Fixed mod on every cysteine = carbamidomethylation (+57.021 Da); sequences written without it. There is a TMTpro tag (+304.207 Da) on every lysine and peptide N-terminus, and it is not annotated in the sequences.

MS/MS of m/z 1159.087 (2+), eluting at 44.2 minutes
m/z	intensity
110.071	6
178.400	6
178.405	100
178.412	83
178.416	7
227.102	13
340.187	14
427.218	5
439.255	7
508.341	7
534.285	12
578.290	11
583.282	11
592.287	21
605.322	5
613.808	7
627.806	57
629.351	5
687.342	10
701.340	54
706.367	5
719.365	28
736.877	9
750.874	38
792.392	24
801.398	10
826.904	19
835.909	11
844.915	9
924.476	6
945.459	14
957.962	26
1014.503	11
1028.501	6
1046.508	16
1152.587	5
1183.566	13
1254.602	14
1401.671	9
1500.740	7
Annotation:
* 110.071 = imm(H)
* 227.102 = int. PE
* 340.187 = int. PEI
* 427.218 = int. SPEI
* 439.255 = int. PEIV
* 534.285 = b2
* 605.322 = b3
* 627.806 = b9^2+
* 629.351 = y6
* 701.340 = b10^2+
* 719.365 = b4
* 750.874 = b11^2+
* 792.392 = b12-H2O^2+
* 801.398 = b12^2+
* 835.909 = b13-H2O^2+
* 844.915 = b13^2+
* 945.459 = b6
* 957.962 = b15^2+
* 1014.503 = b16^2+
* 1028.501 = b7-H2O
* 1046.508 = b7
* 1183.566 = b8
* 1254.602 = b9
* 1401.671 = b10
* 1500.740 = b11
Possible peptides:
#1 NDANPETHAFVTSPEIVTA (secure, 99%)
Modified residues: only the fixed ones
Monoisotopic mass: 2316.1558 Da
Bond coverage: 13 of 18
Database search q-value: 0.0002
Protein: Aconitate hydratase, mitochondrial (ACO2, Q99798)
Measured neutral mass: 2316.159 Da
Specificity: one end was not made by the enzyme
Order taken from the database: N1-D2, P5-E6, P14-E15, V17-A19

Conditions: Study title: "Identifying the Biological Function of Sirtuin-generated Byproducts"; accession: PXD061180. The sample derives from Homo sapiens. Sample details: strain: HCT116; material: cell lysate; extract: soluble fraction after 48-58 °C heat gradient; multiplexed treatments: water control, O-acetyl-ADP-ribose, ADP-ribose, nicotinamide, NAD, AMP (1 mM each). Digestion: trypsin. Acquired on Orbitrap Fusion Lumos with HCD.